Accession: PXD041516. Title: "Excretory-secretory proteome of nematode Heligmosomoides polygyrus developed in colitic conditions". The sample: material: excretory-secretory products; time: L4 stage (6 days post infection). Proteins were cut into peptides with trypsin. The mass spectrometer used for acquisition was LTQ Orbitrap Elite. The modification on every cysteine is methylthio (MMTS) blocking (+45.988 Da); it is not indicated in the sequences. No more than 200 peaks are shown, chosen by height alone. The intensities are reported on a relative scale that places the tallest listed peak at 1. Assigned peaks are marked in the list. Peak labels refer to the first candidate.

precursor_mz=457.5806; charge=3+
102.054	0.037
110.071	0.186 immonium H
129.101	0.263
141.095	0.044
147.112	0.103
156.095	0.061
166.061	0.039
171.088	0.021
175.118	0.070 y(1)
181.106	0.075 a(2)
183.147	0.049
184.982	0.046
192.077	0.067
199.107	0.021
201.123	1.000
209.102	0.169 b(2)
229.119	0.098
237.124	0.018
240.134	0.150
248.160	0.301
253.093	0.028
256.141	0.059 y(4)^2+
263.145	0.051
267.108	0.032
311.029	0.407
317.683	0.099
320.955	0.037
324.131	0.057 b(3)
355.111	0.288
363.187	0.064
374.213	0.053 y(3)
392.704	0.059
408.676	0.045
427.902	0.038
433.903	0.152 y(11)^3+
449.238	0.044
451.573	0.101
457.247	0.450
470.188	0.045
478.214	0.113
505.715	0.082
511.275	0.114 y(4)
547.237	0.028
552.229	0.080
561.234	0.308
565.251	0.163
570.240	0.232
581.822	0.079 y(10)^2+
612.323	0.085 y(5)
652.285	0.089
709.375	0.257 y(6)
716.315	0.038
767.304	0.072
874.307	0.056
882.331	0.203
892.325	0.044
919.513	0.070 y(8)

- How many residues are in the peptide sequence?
  Its length is 12 residues.

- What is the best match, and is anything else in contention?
  AHDKPLPTHQAR [99%]